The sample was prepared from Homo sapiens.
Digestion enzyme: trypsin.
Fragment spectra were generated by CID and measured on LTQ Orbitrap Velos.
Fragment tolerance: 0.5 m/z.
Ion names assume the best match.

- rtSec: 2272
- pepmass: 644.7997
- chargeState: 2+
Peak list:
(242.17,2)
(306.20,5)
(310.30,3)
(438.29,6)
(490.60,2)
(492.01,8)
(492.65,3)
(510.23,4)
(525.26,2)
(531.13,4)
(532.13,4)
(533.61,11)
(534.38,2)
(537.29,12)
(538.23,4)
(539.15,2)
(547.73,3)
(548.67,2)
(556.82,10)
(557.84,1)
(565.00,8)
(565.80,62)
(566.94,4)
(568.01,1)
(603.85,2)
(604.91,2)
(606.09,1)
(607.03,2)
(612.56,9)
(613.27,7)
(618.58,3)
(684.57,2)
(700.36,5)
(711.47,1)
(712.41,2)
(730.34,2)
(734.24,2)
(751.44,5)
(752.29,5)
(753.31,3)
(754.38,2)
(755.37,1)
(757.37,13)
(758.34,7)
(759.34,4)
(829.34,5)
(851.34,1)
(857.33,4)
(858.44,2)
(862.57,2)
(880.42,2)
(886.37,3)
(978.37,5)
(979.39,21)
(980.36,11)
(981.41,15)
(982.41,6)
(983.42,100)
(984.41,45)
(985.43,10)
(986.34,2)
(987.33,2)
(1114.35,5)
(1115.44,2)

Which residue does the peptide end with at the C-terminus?
The residue is arginine (R).

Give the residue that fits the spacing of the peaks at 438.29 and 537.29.
The observed gap, 99.00, agrees with the residue mass of valine (V), 99.07.

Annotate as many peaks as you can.
b3 (306.20), y2 (310.30), y3 (438.29), b5 (532.13), y4 (537.29), y4 13C (538.23), y9-H2O 2+ (556.82), y9 2+ (565.80), y5 (700.36), b7 (752.29), b7 13C (753.31), y6 (757.37), y6 13C (758.34), b8 (851.34), y7 (886.37), b9 (979.39), b9 13C (980.36), y8 (983.42), y8 13C (984.41)

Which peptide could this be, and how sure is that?
SAM(ox)PEGYVQER(+6) (0.99)

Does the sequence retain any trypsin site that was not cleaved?
It has none.

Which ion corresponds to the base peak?
The m/z 983.42 peak is y8, meaning the last 8 residues (PEGYVQER), charge 1+.